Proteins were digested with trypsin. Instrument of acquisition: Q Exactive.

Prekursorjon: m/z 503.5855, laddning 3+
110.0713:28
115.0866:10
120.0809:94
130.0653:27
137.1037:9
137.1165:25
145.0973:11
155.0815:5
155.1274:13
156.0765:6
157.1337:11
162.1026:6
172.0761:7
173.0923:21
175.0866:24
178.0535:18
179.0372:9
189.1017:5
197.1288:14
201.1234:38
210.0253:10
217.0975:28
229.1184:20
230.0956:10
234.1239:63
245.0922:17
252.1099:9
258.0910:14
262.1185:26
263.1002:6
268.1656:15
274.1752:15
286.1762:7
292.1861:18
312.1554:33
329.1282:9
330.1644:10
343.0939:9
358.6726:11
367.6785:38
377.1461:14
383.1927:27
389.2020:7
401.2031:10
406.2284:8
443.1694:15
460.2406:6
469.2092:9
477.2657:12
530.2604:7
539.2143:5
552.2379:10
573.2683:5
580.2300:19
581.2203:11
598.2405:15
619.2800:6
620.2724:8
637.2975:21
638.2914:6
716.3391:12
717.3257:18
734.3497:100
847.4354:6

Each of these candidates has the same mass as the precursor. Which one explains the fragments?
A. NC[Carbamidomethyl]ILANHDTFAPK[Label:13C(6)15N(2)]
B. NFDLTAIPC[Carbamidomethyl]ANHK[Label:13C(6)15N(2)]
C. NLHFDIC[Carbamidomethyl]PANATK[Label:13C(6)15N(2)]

Option: B; peptide: NFDLTAIPC[Carbamidomethyl]ANHK[Label:13C(6)15N(2)]. Matched fragment ions of the b and y series: 1 for A, 10 for B and 1 for C.

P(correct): 0.99
Explained peaks:
110.07	H immonium
120.08	F immonium
137.12	y(1)-H2O
145.10	internal TA-CO
155.08	internal TA-H2O
155.13	y(1)
173.09	internal TA
201.12	internal DL-CO
229.12	internal DL
230.10	internal PC[Carbamidomethyl]-CO
234.12	a(2)
245.09	b(2)-NH3
252.11	internal NH
258.09	internal PC[Carbamidomethyl]
262.12	b(2)
268.17	internal LTA-H2O
274.18	y(2)-H2O
286.18	internal LTA
292.19	y(2)
312.16	internal DLT-H2O
329.13	internal PC[Carbamidomethyl]A
330.16	internal DLT
367.68	y(6)^2
377.15	b(3)
389.20	y(3)-NH3
401.20	internal DLTA
406.23	y(3)
443.17	internal PC[Carbamidomethyl]AN
460.24	y(4)-NH3
477.27	y(4)
573.27	b(5)-H2O
580.23	internal PC[Carbamidomethyl]ANH
620.27	y(5)-NH3
637.30	y(5)
717.33	y(6)-NH3
734.35	y(6)
847.44	y(7)